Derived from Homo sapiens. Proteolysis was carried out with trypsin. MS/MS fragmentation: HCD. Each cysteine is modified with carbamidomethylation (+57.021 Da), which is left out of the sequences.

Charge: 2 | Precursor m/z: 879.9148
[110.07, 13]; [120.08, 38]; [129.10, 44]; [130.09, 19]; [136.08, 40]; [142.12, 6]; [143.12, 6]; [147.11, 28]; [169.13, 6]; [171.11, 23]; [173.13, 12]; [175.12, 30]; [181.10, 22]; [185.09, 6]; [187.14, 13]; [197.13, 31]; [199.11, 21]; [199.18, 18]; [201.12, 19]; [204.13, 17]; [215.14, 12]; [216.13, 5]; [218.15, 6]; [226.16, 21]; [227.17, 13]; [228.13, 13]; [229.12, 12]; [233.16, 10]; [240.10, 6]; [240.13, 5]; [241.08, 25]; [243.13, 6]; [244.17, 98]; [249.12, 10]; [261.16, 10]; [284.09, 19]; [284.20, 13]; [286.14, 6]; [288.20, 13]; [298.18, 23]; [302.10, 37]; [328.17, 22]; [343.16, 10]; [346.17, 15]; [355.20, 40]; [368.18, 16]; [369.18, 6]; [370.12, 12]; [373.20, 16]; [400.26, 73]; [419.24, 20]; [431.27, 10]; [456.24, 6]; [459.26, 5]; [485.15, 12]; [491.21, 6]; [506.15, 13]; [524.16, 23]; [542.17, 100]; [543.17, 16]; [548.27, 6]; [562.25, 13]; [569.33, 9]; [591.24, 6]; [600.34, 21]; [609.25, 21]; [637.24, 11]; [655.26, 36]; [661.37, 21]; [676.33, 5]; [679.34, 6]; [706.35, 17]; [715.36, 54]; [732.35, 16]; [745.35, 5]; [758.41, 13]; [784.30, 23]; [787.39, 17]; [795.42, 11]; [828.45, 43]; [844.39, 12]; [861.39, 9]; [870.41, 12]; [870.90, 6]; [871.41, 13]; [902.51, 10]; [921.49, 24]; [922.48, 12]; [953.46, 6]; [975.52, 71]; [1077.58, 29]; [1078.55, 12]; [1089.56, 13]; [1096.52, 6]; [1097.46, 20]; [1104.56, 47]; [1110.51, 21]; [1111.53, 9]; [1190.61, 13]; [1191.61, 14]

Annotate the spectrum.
[(147.11, "y1"), (244.17, "y2"), (600.34, "y5"), (715.36, "y6"), (828.45, "y7"), (975.52, "y8"), (1104.56, "y9"), (241.08, "b2"), (370.12, "b3"), (485.15, "b4"), (542.17, "b5"), (655.26, "b6"), (784.30, "b7"), (129.10, "y1-H2O"), (130.09, "y1-NH3"), (226.16, "y2-H2O"), (355.20, "y3-H2O"), (524.16, "b5-H2O"), (637.24, "b6-H2O"), (870.90, "prec-H2O^2+"), (284.09, "int EDG-H2O"), (286.14, "int DGL"), (302.10, "int EDG"), (343.16, "int LDN"), (456.24, "int LDNL"), (120.08, "immonium F")]

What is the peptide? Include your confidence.
(pyro)-QEEDGLEFLDNLEPK [probable, 90%]

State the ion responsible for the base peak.
The peak at m/z 542.17 is b5: the first 5 residues (QEEDG), charge 1+.

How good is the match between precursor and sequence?
The expected m/z is 879.9071, making the error +8.8 ppm.

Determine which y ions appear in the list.
y1, y2, y5, y6, y7, y8 and y9.

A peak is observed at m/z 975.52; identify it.
Peak at m/z 975.52, assigned y8: the last 8 residues (FLDNLEPK), charge 1+.